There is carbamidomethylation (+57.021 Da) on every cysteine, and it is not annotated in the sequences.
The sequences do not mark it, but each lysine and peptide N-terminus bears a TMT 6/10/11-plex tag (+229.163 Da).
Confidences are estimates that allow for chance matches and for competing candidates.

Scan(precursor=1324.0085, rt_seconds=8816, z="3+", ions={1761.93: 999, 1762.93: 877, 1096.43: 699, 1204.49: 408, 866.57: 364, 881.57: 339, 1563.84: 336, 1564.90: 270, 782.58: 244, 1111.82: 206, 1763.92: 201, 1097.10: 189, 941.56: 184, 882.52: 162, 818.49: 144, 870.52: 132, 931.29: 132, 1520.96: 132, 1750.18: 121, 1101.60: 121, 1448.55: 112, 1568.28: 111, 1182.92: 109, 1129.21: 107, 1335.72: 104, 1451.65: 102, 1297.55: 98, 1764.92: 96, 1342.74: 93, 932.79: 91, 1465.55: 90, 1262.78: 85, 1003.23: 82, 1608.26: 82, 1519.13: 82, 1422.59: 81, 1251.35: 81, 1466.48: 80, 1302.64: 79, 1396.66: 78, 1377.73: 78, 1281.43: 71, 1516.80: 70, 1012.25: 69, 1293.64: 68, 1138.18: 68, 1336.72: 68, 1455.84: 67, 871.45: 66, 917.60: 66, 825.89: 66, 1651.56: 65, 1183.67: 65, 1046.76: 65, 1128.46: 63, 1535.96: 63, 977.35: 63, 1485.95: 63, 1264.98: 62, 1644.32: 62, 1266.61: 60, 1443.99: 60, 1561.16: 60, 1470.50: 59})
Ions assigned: 782.58 b12++ | 818.49 y5 | 870.52 b6 | 871.45 b6 isotope | 881.57 y14++ | 917.60 y6 | 931.29 y15++ | 941.56 b7 | 1003.23 y17++ or b17-H2O++ | 1012.25 b17++ | 1101.60 b8 | 1204.49 y21++ | 1262.78 y9 | 1297.55 b23++ | 1335.72 b10 | 1336.72 b10 isotope | 1377.73 y10 | 1563.84 b12 | 1564.90 b12 isotope | 1761.93 y14 | 1762.93 y14 isotope
Hits:
* QSLQALACYADISVSEGSVPESADMDVVLESLK 99%
Formula: C165[13C]8H283N39[15N]2O60S2 | Calculated mass: 3969.0004 Da | Cleavages seen: 12 of 32 | Source protein: Chaperone Ric-8A (RIC8A, Q9NPQ8) | Organism: Homo sapiens | Precursor neutral mass: 3969.004 Da | Residues the ladder does not order: Q1-L6, Y9-A10, D11-I12, S13-G17, P20-A23, M25-V27, L29-K33

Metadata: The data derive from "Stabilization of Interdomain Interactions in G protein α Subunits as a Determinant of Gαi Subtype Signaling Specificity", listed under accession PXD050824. Taxon: Homo sapiens. The digestion used trypsin. The peptide ions were fragmented by CID; the mass spectrometer was Orbitrap Fusion. The fragment scans are low resolution (about ±0.5 m/z).